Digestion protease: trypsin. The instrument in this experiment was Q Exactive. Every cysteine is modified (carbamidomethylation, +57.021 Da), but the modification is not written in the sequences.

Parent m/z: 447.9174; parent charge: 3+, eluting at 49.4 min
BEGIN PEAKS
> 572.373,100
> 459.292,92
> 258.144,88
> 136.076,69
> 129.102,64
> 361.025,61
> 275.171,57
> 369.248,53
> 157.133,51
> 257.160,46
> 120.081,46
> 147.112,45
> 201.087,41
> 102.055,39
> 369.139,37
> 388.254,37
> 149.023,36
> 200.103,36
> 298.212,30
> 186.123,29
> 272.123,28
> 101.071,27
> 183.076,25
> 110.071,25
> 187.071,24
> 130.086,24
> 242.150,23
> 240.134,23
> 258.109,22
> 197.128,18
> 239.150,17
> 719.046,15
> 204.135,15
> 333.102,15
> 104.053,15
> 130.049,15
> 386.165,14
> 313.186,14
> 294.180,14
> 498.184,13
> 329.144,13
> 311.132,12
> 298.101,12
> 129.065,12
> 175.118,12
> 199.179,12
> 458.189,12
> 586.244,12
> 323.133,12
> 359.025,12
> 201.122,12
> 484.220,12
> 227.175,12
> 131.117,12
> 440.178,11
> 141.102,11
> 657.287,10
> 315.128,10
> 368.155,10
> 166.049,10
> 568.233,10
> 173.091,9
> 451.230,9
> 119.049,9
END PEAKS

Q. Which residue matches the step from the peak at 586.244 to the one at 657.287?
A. The separation is 71.043, consistent with alanine (A) at residue mass 71.037.

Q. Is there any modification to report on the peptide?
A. None.

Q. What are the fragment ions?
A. y1 at 147.112 | y2 at 275.171 | y3 at 388.254 | y4 at 459.292 | y5 at 572.373 | b2 at 200.103 | b4 at 386.165 | b6 at 586.244 | b7 at 657.287 | y1-H2O at 129.102 | y1-NH3 at 130.086 | y2-H2O at 257.160 | y2-NH3 at 258.144 | b2-NH3 at 183.076 | b4-H2O at 368.155 | b4-NH3 at 369.139 | b5-NH3 at 440.178 | b6-H2O at 568.233 | int(GEA) at 258.109 | int(AEA) at 272.123 | int(AIL) at 298.212 | int(AIQ) at 313.186 | int(QGE) at 315.128 | int(AILA) at 369.248 | immonium Q at 101.071 | immonium E at 102.055

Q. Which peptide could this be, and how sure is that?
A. AQGEAEAILAIQK
Confidence in the match: very strong

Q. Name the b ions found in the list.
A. b2, b4, b6 and b7.